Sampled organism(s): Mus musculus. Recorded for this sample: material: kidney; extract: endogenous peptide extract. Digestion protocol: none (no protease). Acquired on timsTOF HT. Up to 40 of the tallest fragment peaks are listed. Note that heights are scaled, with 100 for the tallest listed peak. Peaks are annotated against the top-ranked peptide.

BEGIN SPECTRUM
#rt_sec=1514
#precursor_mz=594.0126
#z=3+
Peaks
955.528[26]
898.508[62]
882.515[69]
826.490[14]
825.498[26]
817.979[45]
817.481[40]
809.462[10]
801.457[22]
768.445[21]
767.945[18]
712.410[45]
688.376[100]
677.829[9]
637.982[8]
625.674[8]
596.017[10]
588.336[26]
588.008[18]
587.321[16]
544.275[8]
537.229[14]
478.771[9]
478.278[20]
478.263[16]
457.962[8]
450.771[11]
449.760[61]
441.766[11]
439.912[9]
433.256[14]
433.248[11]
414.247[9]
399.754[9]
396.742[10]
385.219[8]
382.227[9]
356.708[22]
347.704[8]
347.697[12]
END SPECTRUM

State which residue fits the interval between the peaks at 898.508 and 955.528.
Delta = 57.020; match: glycine (G) (residue mass 57.021).

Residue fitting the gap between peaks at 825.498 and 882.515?
A residue mass of 57.021, that of glycine (G), matches the observed gap of 57.017.

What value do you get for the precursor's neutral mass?
From (m/z − 1.00728) × 3 we get 1779.016 Da.

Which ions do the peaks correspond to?
mz,ion
347.704,b(6)-H2O²⁺
356.708,b(6)²⁺
433.248,b(8)-NH3²⁺
441.766,b(8)²⁺
449.760,y(8)²⁺
478.263,y(9)²⁺
587.321,y(5)
588.008,precursor-H2O³⁺
588.336,precursor-NH3³⁺
688.376,y(6)
712.410,b(6)
767.945,b(14)²⁺
768.445,b(14)²⁺+i
801.457,y(7)
817.481,b(15)²⁺
817.979,y(15)-NH3²⁺
825.498,b(7)
826.490,y(15)²⁺
882.515,b(8)
898.508,y(8)
955.528,y(9)

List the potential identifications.
QTRVLNLGPITRQGVQ (0.99)

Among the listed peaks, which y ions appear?
y5, y6, y7, y8, y9 and y15.

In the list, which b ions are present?
b6, b7, b8, b14 and b15.